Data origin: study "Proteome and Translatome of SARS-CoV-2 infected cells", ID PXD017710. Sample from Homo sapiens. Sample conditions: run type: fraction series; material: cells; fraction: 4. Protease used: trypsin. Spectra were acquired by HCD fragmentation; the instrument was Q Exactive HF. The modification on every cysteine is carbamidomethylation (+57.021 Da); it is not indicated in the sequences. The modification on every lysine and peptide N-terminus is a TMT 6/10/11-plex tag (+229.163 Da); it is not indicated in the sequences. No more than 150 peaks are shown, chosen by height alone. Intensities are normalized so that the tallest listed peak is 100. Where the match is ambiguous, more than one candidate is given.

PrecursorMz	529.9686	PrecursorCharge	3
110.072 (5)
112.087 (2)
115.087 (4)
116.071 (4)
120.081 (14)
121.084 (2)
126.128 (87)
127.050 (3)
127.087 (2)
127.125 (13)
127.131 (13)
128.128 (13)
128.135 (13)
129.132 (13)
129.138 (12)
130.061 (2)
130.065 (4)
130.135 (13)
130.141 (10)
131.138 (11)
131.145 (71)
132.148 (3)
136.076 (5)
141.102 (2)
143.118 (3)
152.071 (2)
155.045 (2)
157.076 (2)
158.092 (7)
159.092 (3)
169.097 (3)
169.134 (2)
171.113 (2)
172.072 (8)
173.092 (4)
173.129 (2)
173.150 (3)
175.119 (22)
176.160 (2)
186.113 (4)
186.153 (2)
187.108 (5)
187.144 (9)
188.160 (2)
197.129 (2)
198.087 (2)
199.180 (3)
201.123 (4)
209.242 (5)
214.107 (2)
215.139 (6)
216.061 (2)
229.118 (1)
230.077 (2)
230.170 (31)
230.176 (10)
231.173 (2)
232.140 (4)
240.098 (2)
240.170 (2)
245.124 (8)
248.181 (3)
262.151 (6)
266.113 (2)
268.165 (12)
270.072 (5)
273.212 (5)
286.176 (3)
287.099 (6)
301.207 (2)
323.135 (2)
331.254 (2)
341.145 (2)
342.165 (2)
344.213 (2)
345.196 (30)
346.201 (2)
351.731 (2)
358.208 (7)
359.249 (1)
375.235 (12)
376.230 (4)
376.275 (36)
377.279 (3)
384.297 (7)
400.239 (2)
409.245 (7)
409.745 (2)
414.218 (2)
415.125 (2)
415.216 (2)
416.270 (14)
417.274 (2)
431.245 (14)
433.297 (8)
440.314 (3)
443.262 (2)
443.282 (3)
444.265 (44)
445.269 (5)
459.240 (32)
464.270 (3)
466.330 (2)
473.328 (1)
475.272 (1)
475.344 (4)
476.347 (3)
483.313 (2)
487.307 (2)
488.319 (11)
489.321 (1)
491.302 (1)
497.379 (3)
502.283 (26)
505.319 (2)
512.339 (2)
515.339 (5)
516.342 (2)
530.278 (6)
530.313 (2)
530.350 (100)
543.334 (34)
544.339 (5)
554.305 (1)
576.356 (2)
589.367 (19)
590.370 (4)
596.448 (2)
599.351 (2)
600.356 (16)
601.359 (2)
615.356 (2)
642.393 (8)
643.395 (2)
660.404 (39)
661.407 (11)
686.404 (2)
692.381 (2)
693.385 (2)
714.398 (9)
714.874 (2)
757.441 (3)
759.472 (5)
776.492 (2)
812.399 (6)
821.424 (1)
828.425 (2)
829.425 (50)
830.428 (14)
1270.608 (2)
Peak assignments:
175.12: y1
262.15: y2
375.24: y3
488.32: y4
589.37: y5
660.40: y6
759.47: y7
345.20: b1
444.27: b2
543.33: b3
600.36: b4
714.40: b5
829.43: b6
158.09: y1-NH3
245.12: y2-NH3
358.21: y3-NH3
642.39: y6-H2O
812.40: b6-NH3
416.27: a2
515.34: a3
686.40: a5
143.12: internal VA-CO
171.11: internal VA
172.07: internal GN
173.09: internal AT
173.13: internal LS-CO
187.14: internal TI-CO
197.13: internal TI-H2O
201.12: internal LS
215.14: internal TI
230.08: internal ND
268.17: internal ATI-H2O
286.18: internal ATI
287.10: internal GND
112.09: immonium R-NH3
230.17: intact tag
126.13: reporter
127.13: reporter
127.13: reporter
128.13: reporter
128.14: reporter
129.13: reporter
129.14: reporter
130.14: reporter
130.14: reporter
131.14: reporter
131.15: reporter
132.15: reporter 13C
231.17: intact tag 13C
346.20: b1 13C
417.27: a2 13C
445.27: b2 13C
489.32: y4 13C
516.34: a3 13C
544.34: b3 13C
590.37: y5 13C
601.36: b4 13C
643.40: y6-H2O 13C
661.41: y6 13C
830.43: b6 13C
Top hit: DVVGNDVATILSR
Confidence: near certain, 99%
Competing matches: none close
Modifications: only the fixed ones
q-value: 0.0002
Species: Homo sapiens
Order not shown by the fragments: none